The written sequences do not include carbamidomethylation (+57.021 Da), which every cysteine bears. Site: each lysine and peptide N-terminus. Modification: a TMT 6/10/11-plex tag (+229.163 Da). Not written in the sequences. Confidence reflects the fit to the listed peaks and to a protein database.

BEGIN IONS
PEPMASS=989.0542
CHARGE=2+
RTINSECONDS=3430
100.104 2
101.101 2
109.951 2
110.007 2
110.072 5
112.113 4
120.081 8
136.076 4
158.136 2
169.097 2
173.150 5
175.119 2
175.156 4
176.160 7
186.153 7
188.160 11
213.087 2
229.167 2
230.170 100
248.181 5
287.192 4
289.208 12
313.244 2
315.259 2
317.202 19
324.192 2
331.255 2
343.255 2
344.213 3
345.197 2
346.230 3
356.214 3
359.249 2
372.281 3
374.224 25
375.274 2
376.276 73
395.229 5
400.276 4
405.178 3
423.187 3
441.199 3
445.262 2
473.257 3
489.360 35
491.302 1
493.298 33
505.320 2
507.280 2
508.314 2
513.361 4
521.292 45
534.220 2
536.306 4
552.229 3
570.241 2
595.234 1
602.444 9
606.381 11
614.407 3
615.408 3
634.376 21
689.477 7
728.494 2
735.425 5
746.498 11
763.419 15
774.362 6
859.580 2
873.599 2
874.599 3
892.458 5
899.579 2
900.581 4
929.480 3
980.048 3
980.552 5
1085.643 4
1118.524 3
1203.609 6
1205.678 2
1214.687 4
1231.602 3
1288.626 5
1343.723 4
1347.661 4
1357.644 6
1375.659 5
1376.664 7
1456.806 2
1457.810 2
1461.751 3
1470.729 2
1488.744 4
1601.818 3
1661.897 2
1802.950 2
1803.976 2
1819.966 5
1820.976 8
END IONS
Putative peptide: SGFIEED(-h2o)ELGSILK, probability 0.80; SGFIEEDE(-h2o)LGSILK, probability 0.10
Too few site-determining ions to place the modification firmly.
From protein: Parvalbumin alpha (Pvalb, P32848) | Measured neutral mass: 1976.094 Da
Fragment ions, assuming the first:
230.170	whole tag
376.276	y1
521.292	b3
489.360	y2
493.298	a3
374.224	b2
634.376	b4
317.202	b1
763.419	b5
289.208	a1
606.381	a4
746.498	y5
602.444	y3
120.081	F immonium
689.477	y4
1376.664	b11 isotope
1203.609	a9
1357.644	b11-H2O
980.552	precursor-H2O²⁺ isotope
892.458	b6
1288.626	b10
1375.659	b11
735.425	a5
1085.643	y8
1343.723	y10
1488.744	b12
1214.687	y9
1347.661	a11
980.048	precursor-H2O²⁺
346.230	a2
1231.602	b9
356.214	b2-H2O
1601.818	b13
1118.524	b8
1470.729	b12-H2O
359.249	y1-NH3
1457.810	y11 isotope
1456.806	y11
859.580	y6
728.494	y5-H2O

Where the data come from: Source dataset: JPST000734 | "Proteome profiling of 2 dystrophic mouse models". Organism(s): Mus musculus. Sample conditions: strain: C57BL/6 background; material: tibialis anterior muscle; health: mixed: healthy and Duchenne muscular dystrophy models; time: 16 weeks of age; multiplexed genotypes: wild type, mdx, mdx52 (3 mice each); fraction: IEF fraction 19. The proteins underwent trypsin digestion. Setup: Q Exactive, HCD.